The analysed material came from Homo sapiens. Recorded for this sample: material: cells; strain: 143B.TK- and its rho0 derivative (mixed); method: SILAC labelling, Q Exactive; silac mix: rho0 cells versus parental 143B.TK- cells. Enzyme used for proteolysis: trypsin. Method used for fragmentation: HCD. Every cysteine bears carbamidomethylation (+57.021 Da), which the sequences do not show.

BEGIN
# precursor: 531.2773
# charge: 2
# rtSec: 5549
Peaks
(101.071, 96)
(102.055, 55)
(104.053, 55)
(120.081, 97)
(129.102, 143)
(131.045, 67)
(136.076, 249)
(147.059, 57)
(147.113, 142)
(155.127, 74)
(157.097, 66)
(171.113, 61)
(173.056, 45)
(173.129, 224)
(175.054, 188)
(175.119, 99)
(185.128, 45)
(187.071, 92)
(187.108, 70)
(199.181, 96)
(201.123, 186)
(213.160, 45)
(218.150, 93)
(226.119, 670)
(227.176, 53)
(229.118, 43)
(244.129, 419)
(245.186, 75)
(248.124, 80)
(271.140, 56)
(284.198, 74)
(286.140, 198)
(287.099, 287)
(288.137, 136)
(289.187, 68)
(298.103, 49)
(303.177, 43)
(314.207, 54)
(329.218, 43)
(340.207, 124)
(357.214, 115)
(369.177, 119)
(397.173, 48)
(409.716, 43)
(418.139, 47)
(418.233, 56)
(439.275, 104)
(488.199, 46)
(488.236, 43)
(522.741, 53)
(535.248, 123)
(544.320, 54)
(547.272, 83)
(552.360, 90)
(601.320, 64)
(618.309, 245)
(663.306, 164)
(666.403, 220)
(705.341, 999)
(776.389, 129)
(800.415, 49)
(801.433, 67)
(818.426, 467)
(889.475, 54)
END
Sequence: (+43.01)-SLLSAEEAAK 99%
Formula: C44H76N12O18 | Theoretical neutral mass: 1060.5401 Da | Precursor mass error: -0.0 ppm | Matched intensity: 50% | Organism: Homo sapiens | Order not shown by the fragments: none
Interpreted peaks: 147.113 -> y1; 218.150 -> y2; 289.187 -> y3; 418.233 -> y4; 547.272 -> y5; 618.309 -> y6; 705.341 -> y7; 818.426 -> y8; 409.716 -> y8 2+; 131.045 -> b1; 244.129 -> b2; 357.214 -> b3; 129.102 -> y1-H2O; 201.123 -> y2-NH3; 800.415 -> y8-H2O; 226.119 -> b2-H2O; 329.218 -> a3; 199.181 -> int LL-CO; 227.176 -> int LL; 314.207 -> int LLS; 102.055 -> Imm-E